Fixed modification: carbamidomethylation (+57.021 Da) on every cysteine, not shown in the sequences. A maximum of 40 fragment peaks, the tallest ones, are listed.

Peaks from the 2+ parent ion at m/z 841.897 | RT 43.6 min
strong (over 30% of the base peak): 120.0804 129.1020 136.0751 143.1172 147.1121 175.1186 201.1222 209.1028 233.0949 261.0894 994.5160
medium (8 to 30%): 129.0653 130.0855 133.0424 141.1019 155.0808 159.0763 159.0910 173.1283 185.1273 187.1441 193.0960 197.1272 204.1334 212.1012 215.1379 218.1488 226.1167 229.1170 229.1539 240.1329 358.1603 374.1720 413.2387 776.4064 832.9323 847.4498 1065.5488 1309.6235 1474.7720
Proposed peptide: MELDEAFASKDDIAK (confidence 90%)
Explained intensity: 47%
Protein match: Band 7 domain-containing protein (PTTT1_LOCUS55582, A0A8J9XDT1)
Protein's organism: Phaeodactylum tricornutum
Measured neutral mass: 1681.779 Da
Fragment ions:
m/z 120.0804: immonium F
m/z 129.1020: y1-18
m/z 130.0855: y1-17
m/z 147.1121: y1
m/z 201.1222: y2-17
m/z 218.1488: y2
m/z 233.0949: a2
m/z 261.0894: b2
m/z 358.1603: internal-ELD
m/z 374.1720: b3
m/z 776.4064: y7
m/z 847.4498: y8
m/z 994.5160: y9
m/z 1065.5488: y10
m/z 1309.6235: y12

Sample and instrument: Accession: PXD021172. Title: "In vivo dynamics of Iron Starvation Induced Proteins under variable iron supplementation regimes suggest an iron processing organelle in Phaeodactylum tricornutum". The sample was sourced from Phaeodactylum tricornutum. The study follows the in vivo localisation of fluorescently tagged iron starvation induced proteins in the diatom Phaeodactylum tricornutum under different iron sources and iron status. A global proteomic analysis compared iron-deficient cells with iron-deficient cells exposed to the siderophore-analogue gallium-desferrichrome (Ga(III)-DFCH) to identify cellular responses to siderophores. Sample details: material: cells. Protease used: trypsin. Spectra from Q Exactive Plus.